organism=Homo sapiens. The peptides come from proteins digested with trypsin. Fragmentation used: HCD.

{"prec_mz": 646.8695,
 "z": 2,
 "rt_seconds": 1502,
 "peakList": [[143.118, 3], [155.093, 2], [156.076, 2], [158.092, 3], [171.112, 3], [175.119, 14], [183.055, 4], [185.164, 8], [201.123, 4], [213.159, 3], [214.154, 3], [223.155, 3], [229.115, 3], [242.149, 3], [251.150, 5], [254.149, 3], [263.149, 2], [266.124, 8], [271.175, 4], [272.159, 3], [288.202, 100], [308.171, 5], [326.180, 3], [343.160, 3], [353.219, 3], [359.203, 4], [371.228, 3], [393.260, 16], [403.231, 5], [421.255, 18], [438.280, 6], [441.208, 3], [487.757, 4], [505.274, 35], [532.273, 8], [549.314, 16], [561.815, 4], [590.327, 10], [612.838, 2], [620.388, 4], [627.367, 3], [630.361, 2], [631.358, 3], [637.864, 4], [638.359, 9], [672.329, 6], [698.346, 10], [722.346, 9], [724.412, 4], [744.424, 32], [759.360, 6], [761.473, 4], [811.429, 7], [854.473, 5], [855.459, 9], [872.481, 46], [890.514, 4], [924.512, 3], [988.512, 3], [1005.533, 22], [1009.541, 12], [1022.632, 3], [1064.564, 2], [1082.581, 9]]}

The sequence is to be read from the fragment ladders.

For the precursor at m/z 646.8695 in charge state 2+, the neutral mass is 1291.724 Da.

In the y series, reading runs from the C-terminus and begins at water plus a proton (19.018):
y1 175.119: +156.101 = R
y2 288.202: +113.083 = L/I
y3 403.231: +115.029 = D
y4 532.273: +129.042 = a gap consistent with E
y6 744.424: +212.151 = possibly L/I + V (order not shown)
y7 872.481: +128.057 = Q
y8 1009.541: +137.060 = H
Spacing between the final y ion and MH+: 283.19 = a gap, left open

b series, reading in from the N-terminus, initial value a proton (1.007):
b2 171.112: +170.105 = possibly A + V, or G + L/I (order not shown)
b4 421.255: +250.143 = possibly H + L/I (order not shown)
b5 549.314: +128.059 = Q
b7 761.473: +212.159 = possibly L/I + V (order not shown)
b8 890.514: +129.041 = a gap consistent with E
b9 1005.533: +115.019 = D
What remains between the final b ion and the whole peptide (MH+, less water)? 269.19 = possibly L/I + R (order not shown)

b 171.112 plus y 1009.541 differs from the neutral mass plus two protons by 113.09 = L/I

Putting the steps together: {170.105}LHQ{212.159}{129.041}DLR. This is not a full sequence. L stands for leucine or isoleucine, which have the same mass.

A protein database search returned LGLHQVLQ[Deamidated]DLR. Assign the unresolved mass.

LG weighs 170.106, for the gap of 170.105.
VL weighs 212.152, for the gap of 212.159.
Q[Deamidated] weighs 129.043, for the gap of 129.041.
Peptide mass: 1291.725 Da (calculated).

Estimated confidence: near certain, 99%
Assigned peaks:
* 143.118 = a2
* 158.092 = y1-NH3
* 171.112 = b2
* 175.119 = y1
* 185.164 = int. VL-CO
* 213.159 = int. VL
* 223.155 = int. LH-CO
* 251.150 = int. LH
* 266.124 = int. HQ
* 271.175 = y2-NH3
* 288.202 = y2
* 308.171 = int. GLH
* 393.260 = a4
* 403.231 = y3
* 421.255 = b4
* 505.274 = y8(2+)
* 532.273 = y4
* 549.314 = b5
* 561.815 = y9(2+)
* 590.327 = y10(2+)
* 631.358 = b6-NH3
* 637.864 = p-H2O(2+)
* 638.359 = p-NH3(2+)
* 744.424 = y6
* 761.473 = b7
* 854.473 = y7-H2O
* 855.459 = y7-NH3
* 872.481 = y7
* 890.514 = b8
* 988.512 = b9-NH3
* 1005.533 = b9
* 1009.541 = y8